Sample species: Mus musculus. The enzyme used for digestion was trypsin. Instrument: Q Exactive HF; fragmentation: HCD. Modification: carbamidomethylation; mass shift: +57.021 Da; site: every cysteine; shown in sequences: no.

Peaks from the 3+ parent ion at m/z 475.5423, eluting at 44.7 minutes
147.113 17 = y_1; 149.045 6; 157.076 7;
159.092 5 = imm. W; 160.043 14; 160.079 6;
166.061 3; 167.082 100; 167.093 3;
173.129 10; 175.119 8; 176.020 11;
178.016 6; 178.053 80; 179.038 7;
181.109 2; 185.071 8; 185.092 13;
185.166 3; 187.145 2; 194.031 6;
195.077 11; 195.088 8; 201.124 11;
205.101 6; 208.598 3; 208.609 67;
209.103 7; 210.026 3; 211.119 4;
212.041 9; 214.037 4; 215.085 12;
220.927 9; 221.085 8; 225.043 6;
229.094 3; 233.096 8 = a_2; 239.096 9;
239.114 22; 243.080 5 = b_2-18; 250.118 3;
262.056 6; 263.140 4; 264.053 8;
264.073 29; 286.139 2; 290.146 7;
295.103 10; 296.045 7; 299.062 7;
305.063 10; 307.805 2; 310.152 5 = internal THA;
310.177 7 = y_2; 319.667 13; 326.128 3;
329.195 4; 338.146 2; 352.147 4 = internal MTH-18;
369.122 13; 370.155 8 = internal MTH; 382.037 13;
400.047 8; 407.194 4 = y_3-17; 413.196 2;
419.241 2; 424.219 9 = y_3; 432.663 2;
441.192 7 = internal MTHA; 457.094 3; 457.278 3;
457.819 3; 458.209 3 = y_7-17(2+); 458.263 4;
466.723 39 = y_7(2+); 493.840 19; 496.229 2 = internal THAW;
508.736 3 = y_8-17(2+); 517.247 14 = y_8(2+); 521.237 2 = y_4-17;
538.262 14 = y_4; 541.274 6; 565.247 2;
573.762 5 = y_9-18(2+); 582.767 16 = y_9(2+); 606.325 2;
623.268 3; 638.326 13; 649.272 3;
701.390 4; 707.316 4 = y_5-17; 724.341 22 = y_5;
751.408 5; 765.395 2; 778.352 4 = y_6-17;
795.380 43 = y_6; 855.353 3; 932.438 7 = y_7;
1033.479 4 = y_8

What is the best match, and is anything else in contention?
EMMTHAWNNYK 99%